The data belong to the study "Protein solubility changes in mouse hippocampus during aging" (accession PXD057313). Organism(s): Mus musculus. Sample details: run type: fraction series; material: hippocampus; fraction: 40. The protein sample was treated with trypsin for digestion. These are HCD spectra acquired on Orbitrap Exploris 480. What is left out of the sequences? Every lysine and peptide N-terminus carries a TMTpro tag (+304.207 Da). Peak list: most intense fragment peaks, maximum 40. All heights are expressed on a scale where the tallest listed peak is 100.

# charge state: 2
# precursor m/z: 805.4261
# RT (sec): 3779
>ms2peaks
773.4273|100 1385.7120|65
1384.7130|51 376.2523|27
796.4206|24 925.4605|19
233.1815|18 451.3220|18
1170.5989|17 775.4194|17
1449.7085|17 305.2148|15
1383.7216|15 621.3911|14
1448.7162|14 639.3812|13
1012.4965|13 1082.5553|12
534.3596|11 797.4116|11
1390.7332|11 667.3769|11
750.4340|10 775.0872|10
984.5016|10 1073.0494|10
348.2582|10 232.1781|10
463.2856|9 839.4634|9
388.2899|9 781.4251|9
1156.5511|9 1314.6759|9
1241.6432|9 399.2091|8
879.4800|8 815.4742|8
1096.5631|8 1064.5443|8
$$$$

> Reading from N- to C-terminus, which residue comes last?
The residue is lysine (K).

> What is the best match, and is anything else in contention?
ASGFEESM(+15.99)K (0.99)

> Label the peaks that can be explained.
451.32 y1 +K | 376.25 b1 +A | 463.29 b2 +S | 667.38 b4 +GF | 796.42 b5 +E | 925.46 b6 +E | 1012.50 b7 +S | 534.36 y2-CH4SO | 621.39 y3-CH4SO | 750.43 y4-CH4SO | 797.41 y4-NH3 | 399.21 y4-NH3 2+ | 879.48 y5-CH4SO | 1170.60 y8-CH4SO | 348.26 a1 | 639.38 a4 | 984.50 a7 | 773.43 precursor-CH4SO 2+ | 305.21 cleaved tag

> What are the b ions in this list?
b1, b2, b4, b5, b6 and b7.

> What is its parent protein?
Pre-mRNA-processing-splicing factor 8 (Prpf8, Q99PV0), residues 1506 to 1514.

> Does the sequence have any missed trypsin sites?
None were missed.